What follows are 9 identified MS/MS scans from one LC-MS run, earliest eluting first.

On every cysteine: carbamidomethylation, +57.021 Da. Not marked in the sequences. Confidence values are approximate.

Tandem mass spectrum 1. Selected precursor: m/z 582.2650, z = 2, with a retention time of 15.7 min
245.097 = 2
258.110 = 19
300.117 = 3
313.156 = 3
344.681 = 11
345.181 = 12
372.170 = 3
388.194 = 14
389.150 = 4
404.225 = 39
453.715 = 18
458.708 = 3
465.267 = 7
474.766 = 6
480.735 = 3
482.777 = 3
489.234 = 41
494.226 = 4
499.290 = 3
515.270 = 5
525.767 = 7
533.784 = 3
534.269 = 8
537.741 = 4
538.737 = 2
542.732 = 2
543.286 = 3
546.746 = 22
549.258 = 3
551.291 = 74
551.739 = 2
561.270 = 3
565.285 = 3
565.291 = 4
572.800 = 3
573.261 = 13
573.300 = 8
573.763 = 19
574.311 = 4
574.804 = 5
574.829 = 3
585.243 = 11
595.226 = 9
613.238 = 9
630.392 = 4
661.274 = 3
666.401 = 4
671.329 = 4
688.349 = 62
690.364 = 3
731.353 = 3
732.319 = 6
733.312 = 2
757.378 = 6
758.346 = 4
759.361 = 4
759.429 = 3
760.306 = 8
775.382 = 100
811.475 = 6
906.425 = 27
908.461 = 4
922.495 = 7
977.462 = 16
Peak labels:
404.225: y4
551.291: y5
688.349: y6
344.681: y6(2+)
775.382: y7
388.194: y7(2+)
906.425: y8
453.715: y8(2+)
977.462: y9
489.234: y9(2+)
546.746: y10(2+)
258.110: b3
389.150: b4
613.238: b6
760.306: b7
534.269: y5-NH3
671.329: y6-NH3
757.378: y7-H2O
758.346: y7-NH3
537.741: y10-H2O(2+)
595.226: b6-H2O
585.243: a6
573.261: parent-H2O(2+)
Peptide call: ADAMSHFGTAR
Confidence in the match: 0.99

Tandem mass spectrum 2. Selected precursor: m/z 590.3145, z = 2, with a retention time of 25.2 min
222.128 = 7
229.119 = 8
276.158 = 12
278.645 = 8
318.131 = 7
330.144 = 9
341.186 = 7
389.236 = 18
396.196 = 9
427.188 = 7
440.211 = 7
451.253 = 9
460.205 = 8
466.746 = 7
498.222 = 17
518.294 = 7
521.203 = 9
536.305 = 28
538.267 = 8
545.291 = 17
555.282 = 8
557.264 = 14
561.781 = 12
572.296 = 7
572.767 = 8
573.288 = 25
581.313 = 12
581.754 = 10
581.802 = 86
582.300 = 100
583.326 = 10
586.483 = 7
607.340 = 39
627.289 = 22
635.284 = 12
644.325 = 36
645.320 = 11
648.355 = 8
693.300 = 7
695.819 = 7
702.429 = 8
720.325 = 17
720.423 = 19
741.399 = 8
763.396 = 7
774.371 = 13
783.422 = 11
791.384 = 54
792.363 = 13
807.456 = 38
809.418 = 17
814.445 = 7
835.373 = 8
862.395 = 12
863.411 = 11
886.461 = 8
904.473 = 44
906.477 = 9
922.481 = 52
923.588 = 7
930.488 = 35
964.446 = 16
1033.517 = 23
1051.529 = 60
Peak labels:
276.158: y2
389.236: y3
536.305: y4
607.340: y5
720.423: y6
807.456: y7
922.481: y8
1051.529: y9
460.205: b4
573.288: b5
644.325: b6
791.384: b7
396.196: b7(2+)
904.473: b8
1033.517: b9
518.294: y4-H2O
702.429: y6-H2O
555.282: b5-H2O
627.289: b6-NH3
774.371: b7-NH3
886.461: b8-H2O
545.291: a5
763.396: a7
581.313: parent-H2O(2+)
581.802: parent-NH3(2+)
582.300: parent-NH3(2+) iso1
Peptide call: KEDSIAFLEK
Confidence in the match: 0.99

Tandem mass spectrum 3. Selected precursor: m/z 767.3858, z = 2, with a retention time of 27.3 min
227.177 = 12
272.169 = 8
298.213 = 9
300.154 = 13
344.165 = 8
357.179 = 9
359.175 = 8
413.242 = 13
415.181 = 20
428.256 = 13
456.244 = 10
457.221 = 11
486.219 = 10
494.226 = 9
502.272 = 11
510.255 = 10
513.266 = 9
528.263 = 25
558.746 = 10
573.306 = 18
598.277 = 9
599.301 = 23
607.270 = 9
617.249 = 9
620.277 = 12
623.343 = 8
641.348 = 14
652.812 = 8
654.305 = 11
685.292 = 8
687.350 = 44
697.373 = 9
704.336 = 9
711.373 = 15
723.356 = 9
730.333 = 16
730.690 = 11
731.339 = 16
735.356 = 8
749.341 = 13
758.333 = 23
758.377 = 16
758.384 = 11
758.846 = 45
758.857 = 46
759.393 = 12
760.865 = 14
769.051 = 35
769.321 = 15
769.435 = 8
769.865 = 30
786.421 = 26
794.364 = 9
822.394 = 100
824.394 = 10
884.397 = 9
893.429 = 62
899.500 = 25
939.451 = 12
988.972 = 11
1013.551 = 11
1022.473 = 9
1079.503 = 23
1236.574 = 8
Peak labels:
654.305: y5
822.394: y7
893.429: y8
1236.574: y11
227.177: b2
298.213: b3
413.242: b4
528.263: b5
641.348: b6
510.255: b5-H2O
623.343: b6-H2O
758.384: parent-H2O(2+)
300.154: internal IAD
415.181: internal IADD
Peptide call: IIADDIAPADYQTK
Confidence in the match: 0.90
Another precursor seems to contribute: EIDYNLVNAQQAR (2+, m/z 767.39): y4 502.272, y5 573.306, y6 687.350, y7 786.421, y8 899.500, y9 1013.551

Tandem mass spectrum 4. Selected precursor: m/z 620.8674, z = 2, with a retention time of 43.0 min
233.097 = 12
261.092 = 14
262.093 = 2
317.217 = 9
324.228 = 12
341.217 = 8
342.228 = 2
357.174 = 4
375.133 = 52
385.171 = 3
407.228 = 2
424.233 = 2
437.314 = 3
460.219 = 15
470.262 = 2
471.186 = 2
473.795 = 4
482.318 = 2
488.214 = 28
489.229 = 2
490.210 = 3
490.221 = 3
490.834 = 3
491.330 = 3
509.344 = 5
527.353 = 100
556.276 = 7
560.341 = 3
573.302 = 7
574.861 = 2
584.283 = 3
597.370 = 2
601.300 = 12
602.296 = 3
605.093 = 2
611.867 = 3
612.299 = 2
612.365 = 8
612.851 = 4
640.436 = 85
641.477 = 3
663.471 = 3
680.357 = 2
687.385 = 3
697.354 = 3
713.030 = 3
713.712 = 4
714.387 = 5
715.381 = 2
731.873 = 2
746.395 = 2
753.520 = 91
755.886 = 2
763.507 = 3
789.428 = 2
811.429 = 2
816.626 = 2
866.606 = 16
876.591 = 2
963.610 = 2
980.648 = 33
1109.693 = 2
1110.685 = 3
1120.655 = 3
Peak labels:
317.217: y3
527.353: y5
640.436: y6
753.520: y7
866.606: y8
980.648: y9
490.834: y9(2+)
1109.693: y10
261.092: b2
375.133: b3
488.214: b4
601.300: b5
714.387: b6
811.429: b7
963.610: y9-NH3
482.318: y9-NH3(2+)
471.186: b4-NH3
697.354: b6-NH3
233.097: a2
460.219: a4
573.302: a5
611.867: parent-H2O(2+)
324.228: internal IIP
341.217: internal NLI
357.174: internal ENL
437.314: internal LIIP
470.262: internal ENLI
Peptide call: MENLIIPLLGK
Confidence in the match: 0.99

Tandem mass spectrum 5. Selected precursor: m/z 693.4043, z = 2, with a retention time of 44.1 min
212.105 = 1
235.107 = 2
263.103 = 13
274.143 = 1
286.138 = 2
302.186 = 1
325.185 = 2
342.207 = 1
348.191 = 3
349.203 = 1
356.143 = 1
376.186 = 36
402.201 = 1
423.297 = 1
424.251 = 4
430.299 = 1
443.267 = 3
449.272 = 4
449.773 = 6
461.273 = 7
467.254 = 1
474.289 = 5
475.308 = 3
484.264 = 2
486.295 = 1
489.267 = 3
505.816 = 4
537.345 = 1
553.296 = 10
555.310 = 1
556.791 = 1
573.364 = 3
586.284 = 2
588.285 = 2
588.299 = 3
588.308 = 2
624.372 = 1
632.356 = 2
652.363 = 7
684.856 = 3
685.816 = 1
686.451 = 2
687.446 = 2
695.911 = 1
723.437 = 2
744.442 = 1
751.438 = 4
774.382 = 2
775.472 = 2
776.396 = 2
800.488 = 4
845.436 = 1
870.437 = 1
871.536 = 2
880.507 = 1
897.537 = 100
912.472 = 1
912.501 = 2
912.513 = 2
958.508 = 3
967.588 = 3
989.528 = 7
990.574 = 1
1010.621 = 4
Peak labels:
474.289: y4
573.364: y5
686.451: y6
800.488: y7
897.537: y8
449.272: y8(2+)
1010.621: y9
505.816: y9(2+)
263.103: b2
376.186: b3
489.267: b4
912.513: b8
880.507: y8-NH3
235.107: a2
348.191: a3
461.273: a4
325.185: internal IPN
553.296: internal PNLVE
652.363: internal PNLVEV
Peptide call: FDLIPNLVEVVK
Confidence in the match: 0.99

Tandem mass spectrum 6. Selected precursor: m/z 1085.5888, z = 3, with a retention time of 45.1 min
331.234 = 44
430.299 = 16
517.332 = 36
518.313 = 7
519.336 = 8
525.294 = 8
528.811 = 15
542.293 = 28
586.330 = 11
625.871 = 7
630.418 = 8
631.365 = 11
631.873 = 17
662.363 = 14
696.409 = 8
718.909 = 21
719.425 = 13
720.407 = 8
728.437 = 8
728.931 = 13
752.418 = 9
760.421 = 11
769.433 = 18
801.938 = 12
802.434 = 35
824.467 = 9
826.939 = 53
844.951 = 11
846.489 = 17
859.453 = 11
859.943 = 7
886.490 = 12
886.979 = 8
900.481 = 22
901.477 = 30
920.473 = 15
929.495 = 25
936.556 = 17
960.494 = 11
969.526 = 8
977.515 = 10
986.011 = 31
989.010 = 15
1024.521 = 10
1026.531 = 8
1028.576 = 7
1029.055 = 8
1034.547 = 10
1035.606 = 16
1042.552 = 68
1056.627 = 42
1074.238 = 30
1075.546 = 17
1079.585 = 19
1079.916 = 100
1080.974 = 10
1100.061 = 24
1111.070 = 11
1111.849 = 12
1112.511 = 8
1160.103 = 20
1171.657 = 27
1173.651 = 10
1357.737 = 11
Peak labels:
331.234: y3
430.299: y4
517.332: y5
630.418: y6
846.489: y8
1056.627: y10
528.811: y10(2+)
1171.657: y11
586.330: y11(2+)
801.938: y15(2+)
859.453: y16(2+)
960.494: y18(2+)
989.010: y19(2+)
1024.521: y20(2+)
1160.103: y23(2+)
542.293: b5
752.418: b7
936.556: b9
1035.606: b10
518.313: b10(2+)
718.909: b15(2+)
769.433: b16(2+)
826.939: b17(2+)
900.481: b18(2+)
986.011: b20(2+)
1042.552: b21(2+)
1100.061: b22(2+)
901.477: y17-NH3(2+)
631.365: b13-NH3(2+)
760.421: b16-H2O(2+)
920.473: b19-NH3(2+)
1079.585: parent-H2O(3+)
1079.916: parent-NH3(3+)
Peptide call: EKGNIPIAIVATAGTTDFGNIDPLSEISVLAK
Confidence in the match: 0.99

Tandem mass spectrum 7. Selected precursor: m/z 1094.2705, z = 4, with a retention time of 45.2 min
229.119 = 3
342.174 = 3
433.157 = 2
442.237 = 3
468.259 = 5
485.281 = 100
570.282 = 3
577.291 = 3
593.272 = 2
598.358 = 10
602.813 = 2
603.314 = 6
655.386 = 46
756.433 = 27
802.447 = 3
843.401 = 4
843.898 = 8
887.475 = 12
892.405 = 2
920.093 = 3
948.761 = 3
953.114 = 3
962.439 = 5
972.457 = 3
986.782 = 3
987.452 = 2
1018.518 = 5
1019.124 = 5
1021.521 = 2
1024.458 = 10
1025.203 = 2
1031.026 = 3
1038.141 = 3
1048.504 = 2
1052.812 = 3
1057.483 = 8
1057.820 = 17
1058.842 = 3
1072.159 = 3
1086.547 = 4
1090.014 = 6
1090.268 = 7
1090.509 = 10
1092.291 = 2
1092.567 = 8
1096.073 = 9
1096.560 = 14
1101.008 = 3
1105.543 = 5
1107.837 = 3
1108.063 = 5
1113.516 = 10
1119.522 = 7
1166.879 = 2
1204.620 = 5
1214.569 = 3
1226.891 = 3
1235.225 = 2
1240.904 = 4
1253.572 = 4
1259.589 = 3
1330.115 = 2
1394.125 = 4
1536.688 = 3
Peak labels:
485.281: y4
598.358: y5
655.386: y6
756.433: y7
887.475: y8
1018.518: y9
1105.543: y10
1204.620: y11
602.813: y11(2+)
229.119: b2
442.237: b5
570.282: b6
1214.569: b21(2+)
962.439: b25(3+)
1024.458: b27(3+)
1057.483: b28(3+)
1090.509: b29(3+)
1119.522: b30(3+)
1259.589: b34(3+)
468.259: y4-NH3
1090.014: parent-NH3(4+)
342.174: internal AAAQ
1057.820: b28(3+) iso1
1090.268: parent-NH3(4+) iso1
Peptide call: DLAAAQEQWEEDSKNNRIEVTEDNVADVVSMMTGIPVNR
Confidence in the match: 0.90

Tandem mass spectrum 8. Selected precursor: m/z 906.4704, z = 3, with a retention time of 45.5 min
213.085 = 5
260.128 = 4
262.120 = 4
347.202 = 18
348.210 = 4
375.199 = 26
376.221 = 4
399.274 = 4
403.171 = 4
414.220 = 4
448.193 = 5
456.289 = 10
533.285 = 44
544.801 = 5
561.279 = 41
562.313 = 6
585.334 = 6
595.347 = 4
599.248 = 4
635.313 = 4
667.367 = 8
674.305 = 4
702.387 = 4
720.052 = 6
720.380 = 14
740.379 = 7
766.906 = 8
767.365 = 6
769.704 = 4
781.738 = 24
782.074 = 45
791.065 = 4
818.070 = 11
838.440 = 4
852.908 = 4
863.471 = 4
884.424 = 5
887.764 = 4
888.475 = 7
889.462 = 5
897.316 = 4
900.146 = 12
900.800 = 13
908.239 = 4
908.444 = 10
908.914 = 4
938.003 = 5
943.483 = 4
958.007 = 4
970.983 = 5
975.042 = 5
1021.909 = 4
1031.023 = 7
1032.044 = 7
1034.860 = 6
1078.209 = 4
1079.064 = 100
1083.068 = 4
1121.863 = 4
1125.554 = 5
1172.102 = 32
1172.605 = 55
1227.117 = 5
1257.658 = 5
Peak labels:
456.289: y4
585.334: y5
544.801: y9(2+)
702.387: y12(2+)
766.906: y13(2+)
1079.064: y19(2+)
1172.102: y20(2+)
838.440: y22(3+)
262.120: b3
375.199: b4
561.279: b5
533.285: a5
900.800: parent-NH3(3+)
635.313: internal PFDFK
1172.605: y20(2+) iso1
Peptide call: GFGIWPDAVLEEAPFDFKIEPALR
Confidence in the match: 0.90

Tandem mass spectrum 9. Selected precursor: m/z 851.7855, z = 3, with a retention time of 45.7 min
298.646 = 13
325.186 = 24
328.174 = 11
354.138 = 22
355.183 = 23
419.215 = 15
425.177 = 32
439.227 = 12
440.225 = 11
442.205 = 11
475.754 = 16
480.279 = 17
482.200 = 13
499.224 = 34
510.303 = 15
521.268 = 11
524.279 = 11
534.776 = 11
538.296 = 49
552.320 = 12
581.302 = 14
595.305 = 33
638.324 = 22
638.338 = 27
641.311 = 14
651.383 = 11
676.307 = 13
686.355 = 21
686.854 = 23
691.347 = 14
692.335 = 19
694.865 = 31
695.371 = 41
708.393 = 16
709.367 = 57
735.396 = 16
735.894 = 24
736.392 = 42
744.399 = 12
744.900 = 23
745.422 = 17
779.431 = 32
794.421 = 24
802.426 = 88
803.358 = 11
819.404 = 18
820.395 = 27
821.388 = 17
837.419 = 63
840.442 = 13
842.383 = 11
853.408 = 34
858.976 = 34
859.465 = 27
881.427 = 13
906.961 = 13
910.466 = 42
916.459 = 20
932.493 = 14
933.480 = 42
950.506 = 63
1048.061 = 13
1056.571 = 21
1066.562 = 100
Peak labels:
480.279: y4
595.305: y5
708.393: y6
779.431: y7
910.466: y8
1066.562: y10
802.426: y15(2+)
858.976: y16(2+)
1056.571: y20(2+)
442.205: b4
499.224: b5
709.367: b7
837.419: b8
950.506: b9
744.900: y14-H2O(2+)
1048.061: y20-NH3(2+)
354.138: b3-NH3
425.177: b4-NH3
482.200: b5-NH3
691.347: b7-H2O
692.335: b7-NH3
819.404: b8-H2O
820.395: b8-NH3
932.493: b9-H2O
933.480: b9-NH3
325.186: internal PLN
439.227: internal PLNN
538.296: internal PLNNV
Peptide call: QQNAGPLQLPLNNVGVMALDYLGK
Confidence in the match: 0.90

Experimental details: Species sampled: Flavobacterium sp. F52. Whole-cell proteomics of Flavobacterium strains grown on xyloglucan versus glucose as sole carbon source to identify the machinery for xyloglucan utilisation. Triplicate cultures were compared by label-free quantification, revealing an induced polysaccharide utilisation locus (XyGUL). Recorded for this sample: strain: DSM2064 (UW101); material: whole cells; medium: minimal A medium with glucose. Protein digestion was performed with trypsin. Mass spectrometer used: Orbitrap Fusion.